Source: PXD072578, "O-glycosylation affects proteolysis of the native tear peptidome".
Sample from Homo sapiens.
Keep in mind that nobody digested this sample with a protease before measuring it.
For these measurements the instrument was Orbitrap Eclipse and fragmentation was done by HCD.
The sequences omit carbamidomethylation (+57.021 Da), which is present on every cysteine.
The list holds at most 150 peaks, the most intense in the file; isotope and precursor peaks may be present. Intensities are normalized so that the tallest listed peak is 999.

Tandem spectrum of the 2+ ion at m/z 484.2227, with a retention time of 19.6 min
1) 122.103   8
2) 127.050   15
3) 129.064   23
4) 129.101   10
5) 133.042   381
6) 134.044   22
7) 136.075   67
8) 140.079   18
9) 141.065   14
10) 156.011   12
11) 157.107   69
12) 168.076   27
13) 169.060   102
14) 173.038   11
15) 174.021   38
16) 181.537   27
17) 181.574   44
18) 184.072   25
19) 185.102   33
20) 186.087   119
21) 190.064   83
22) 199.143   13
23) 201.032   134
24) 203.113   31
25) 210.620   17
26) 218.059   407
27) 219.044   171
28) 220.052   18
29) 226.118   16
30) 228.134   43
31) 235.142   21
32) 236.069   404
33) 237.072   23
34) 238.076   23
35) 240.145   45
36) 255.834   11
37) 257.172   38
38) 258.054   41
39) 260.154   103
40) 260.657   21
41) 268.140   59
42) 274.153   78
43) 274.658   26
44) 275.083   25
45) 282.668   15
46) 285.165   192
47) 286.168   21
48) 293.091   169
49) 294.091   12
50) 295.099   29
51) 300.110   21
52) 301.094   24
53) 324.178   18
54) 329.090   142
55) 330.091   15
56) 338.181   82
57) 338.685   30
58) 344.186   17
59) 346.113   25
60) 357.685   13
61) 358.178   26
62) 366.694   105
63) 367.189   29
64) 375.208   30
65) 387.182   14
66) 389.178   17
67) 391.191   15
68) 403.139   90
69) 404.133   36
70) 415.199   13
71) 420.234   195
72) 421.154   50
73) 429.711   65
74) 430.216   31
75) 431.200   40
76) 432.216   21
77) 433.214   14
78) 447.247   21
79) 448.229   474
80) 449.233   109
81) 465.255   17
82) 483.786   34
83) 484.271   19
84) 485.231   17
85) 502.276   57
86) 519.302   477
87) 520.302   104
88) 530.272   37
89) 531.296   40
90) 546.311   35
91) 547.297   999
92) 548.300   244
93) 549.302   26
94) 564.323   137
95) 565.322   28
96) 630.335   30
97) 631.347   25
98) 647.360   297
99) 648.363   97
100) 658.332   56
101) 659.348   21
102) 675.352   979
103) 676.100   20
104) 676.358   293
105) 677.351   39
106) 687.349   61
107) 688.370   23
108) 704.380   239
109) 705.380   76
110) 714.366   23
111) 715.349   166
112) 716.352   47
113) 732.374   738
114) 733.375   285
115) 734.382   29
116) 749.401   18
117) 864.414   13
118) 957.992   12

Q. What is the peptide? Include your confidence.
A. RQYVQGCG
Est. probability: 99%

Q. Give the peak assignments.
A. y(2)+ at 236.069, y(3)+ at 293.091, y(4)+ at 421.154, b(2)+ at 285.165, b(3)+ at 448.229, b(4)+ at 547.297, b(4)++ at 274.153, b(5)+ at 675.352, b(5)++ at 338.181, b(6)+ at 732.374, b(6)++ at 366.694, y(2)-H2O+ at 218.059, y(4)-H2O+ at 403.139, b(2)-NH3+ at 268.140, b(3)-NH3+ at 431.200, b(4)-NH3+ at 530.272, b(5)-NH3+ at 658.332, b(6)-H2O+ at 714.366, b(6)-NH3+ at 715.349, b(6)-H2O++ at 357.685, b(6)-NH3++ at 358.178, a(2)+ at 257.172, a(3)+ at 420.234, a(4)+ at 519.302, a(5)+ at 647.360, a(6)+ at 704.380, int(QG) at 186.087, int(VQ) at 228.134, imm C(cam) at 133.042, imm Y at 136.075, imm C(cam) M+1 at 134.044, y(2)+ M+1 at 237.072, b(2)+ M+1 at 286.168, b(5)++ M+1 at 338.685, b(3)+ M+1 at 449.233, a(4)+ M+1 at 520.302, b(4)+ M+1 at 548.300, b(4)+ M+2 at 549.302, a(5)+ M+1 at 648.363, b(5)+ M+1 at 676.358, a(6)+ M+1 at 705.380, b(6)-NH3+ M+1 at 716.352, b(6)+ M+1 at 733.375, b(6)+ M+2 at 734.382

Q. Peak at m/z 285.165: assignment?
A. m/z 285.165, ion b(2)+, the first 2 residues (RQ), charge 1+.